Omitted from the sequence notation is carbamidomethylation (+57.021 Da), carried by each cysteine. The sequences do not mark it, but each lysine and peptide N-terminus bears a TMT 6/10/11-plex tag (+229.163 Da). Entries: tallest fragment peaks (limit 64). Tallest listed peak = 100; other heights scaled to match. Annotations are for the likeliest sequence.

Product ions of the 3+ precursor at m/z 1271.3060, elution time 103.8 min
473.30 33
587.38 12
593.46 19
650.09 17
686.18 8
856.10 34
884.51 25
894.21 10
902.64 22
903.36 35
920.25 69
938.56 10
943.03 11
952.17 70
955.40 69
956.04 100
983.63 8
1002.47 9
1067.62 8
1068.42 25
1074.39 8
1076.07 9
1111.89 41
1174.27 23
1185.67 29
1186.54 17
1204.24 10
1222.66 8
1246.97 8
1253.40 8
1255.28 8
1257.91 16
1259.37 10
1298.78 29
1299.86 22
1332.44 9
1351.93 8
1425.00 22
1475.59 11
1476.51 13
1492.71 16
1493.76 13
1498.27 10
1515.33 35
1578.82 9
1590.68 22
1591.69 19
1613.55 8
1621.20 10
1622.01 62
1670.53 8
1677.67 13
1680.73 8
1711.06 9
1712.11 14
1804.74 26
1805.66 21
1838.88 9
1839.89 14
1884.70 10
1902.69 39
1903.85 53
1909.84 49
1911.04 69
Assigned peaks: 473.30 -> y2+; 587.38 -> b1+; 593.46 -> b7++; 650.09 -> b8++; 686.18 -> y5-H3PO4+; 856.10 -> b11++; 884.51 -> b4+; 903.36 -> y15++; 920.25 -> b13++; 938.56 -> y17-H3PO4++; 943.03 -> y16-H2O++; 952.17 -> y16++; 956.04 -> b14++; 983.63 -> b5+; 1002.47 -> y19-H3PO4++; 1068.42 -> b16++; 1074.39 -> y9-H3PO4+; 1111.89 -> b17++; 1185.67 -> b7+; 1186.54 -> b7+ isotope; 1257.91 -> y22++; 1259.37 -> y10+; 1298.78 -> b8+; 1299.86 -> b8+ isotope; 1475.59 -> y12-H2O+; 1476.51 -> y12-NH3+; 1492.71 -> y13-H3PO4+; 1493.76 -> y13-H3PO4+ isotope; 1590.68 -> y13+; 1591.69 -> y13+ isotope; 1613.55 -> y29++; 1621.20 -> b28-H3PO4++; 1670.53 -> b28++; 1677.67 -> y14+; 1711.06 -> b11+; 1804.74 -> y16-H3PO4+; 1838.88 -> b13+; 1902.69 -> y16+; 1903.85 -> y16+ isotope
Peptide candidates:
1. KPSLVSDLPWEGAAPQSPSFSGSEDSGS[Phospho]PK (prob. 55%)
2. KPSLVSDLPWEGAAPQSPSFSGSEDS[Phospho]GSPK (prob. 30%)
3. KPSLVSDLPWEGAAPQSPSFSGS[Phospho]EDSGSPK (prob. 10%)
Organism: Homo sapiens
Measured neutral mass: 3810.896 Da

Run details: Source organism: Homo sapiens. Experimental condition: strain: HEK293T; material: cells; extract: phosphopeptide enrichment (Fe-NTA); fraction: 1. Proteins were proteolysed with trypsin. These are CID spectra acquired on Orbitrap Fusion Lumos. Fragments were measured at unit resolution, so match them within 0.5 m/z.